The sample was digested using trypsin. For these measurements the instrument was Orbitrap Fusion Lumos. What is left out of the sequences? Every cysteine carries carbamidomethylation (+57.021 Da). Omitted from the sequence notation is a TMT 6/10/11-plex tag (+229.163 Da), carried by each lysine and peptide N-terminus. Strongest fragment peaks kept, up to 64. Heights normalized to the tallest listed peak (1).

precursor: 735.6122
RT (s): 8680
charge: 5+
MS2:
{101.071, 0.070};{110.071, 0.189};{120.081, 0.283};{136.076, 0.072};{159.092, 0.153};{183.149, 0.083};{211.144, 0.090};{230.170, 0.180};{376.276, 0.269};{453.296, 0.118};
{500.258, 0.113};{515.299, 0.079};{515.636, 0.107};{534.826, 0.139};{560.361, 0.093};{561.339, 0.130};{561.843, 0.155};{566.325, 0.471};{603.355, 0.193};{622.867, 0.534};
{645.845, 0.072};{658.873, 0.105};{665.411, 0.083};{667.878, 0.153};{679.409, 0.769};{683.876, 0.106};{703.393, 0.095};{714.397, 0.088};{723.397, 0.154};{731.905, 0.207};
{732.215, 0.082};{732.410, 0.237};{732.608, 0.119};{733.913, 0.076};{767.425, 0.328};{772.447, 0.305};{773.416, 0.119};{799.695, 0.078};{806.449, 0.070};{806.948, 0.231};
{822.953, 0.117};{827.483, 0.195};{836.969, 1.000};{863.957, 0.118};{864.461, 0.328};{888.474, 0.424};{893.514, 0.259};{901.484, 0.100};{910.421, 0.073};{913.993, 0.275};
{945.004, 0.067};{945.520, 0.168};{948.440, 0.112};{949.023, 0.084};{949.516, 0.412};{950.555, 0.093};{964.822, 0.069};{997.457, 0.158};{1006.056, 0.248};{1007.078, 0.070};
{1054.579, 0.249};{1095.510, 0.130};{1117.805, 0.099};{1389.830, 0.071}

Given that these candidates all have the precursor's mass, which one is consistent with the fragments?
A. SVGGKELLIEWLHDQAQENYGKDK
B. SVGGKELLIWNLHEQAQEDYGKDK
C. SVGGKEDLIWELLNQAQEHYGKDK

The peptide is SVGGKEDLIWELLNQAQEHYGKDK (C).

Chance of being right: 99%
Ion assignments: 376.276 is y1, 453.296 is y4++, 534.826 is y5++, 603.355 is y6++, 667.878 is y7++, 731.905 is y8++, 767.425 is y9++, 888.474 is y11++, 566.325 is b7++, 622.867 is b8++, 679.409 is b9++, 772.447 is b10++, 836.969 is b11++, 893.514 is b12++, 1007.078 is b14++, 658.873 is y7-H2O++, 723.397 is y8-NH3++, 732.215 is precursor-NH3^5, 101.071 is imm Q, 110.071 is imm H, 136.076 is imm Y, 159.092 is imm W, 230.170 is tag ion, 732.410 is precursor-NH3^5 M+1, 732.608 is precursor-NH3^5 M+2